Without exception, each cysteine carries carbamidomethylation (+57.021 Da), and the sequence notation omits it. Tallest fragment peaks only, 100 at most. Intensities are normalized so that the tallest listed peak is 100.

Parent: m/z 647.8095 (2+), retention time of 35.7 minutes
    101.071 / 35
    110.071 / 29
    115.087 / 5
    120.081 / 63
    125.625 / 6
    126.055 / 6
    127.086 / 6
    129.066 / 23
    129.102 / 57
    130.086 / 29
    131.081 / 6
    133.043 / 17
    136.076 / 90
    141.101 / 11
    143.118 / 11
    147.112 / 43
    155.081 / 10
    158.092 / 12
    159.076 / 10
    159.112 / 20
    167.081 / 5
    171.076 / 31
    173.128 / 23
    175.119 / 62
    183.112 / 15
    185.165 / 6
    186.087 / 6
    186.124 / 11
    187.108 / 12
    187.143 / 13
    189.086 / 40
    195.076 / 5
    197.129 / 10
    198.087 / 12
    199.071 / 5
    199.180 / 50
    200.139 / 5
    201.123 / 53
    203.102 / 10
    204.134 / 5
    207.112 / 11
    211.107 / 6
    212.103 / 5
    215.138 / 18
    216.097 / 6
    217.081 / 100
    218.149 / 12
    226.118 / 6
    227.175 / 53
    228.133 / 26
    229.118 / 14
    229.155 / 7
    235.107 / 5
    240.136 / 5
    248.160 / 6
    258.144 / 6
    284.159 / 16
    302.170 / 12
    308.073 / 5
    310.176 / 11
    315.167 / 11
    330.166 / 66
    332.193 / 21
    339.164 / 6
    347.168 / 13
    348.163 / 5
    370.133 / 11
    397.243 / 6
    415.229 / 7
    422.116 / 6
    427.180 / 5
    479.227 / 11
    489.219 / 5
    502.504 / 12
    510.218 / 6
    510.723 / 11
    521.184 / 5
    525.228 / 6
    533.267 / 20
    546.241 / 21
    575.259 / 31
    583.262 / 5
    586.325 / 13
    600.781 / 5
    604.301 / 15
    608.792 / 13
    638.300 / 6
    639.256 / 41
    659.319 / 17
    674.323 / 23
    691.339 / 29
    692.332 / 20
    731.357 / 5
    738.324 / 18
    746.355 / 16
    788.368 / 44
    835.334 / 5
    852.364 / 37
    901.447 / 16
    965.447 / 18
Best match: TDLLNVCM[+15.9949]NAK (99%)
Modified residues: oxidation on M8
Formula: C52H91N15O19S2
Calculated monoisotopic mass: 1293.6057 Da
Matched intensity: 40%
Bonds covered: 9 of 10
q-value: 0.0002
Source protein: Folate receptor gamma (FOLR3, P41439)
Position in protein: 31-41
Protein's organism: Homo sapiens
Neutral mass: 1293.604 Da
Order not fixed by the main ion series: T1-D2
Marked peaks: 129.102 y(1)-H2O | 130.086 y(1)-NH3 | 133.043 imm C(cam) | 147.112 y(1) | 189.086 a(2) | 199.071 b(2)-H2O | 200.139 y(2)-H2O | 201.123 y(2)-NH3 | 217.081 b(2) | 218.149 y(2) | 302.170 a(3) | 315.167 y(3)-NH3 | 330.166 b(3) | 332.193 y(3) | 415.229 y(4)-CH4SO | 422.116 internal-CM[+15.9949]N | 479.227 y(4) | 521.184 internal-NVCM[+15.9949] | 575.259 y(5)-CH4SO | 639.256 y(5) | 674.323 y(6)-CH4SO | 738.324 y(6) | 788.368 y(7)-CH4SO | 835.334 y(7)-NH3 | 852.364 y(7) | 901.447 y(8)-CH4SO | 965.447 y(8)

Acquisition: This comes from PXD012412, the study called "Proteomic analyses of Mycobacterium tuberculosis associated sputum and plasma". Organisms in this study: Mycobacterium tuberculosis and Homo sapiens. Proteolysis was carried out with trypsin. Setup: Q Exactive, HCD.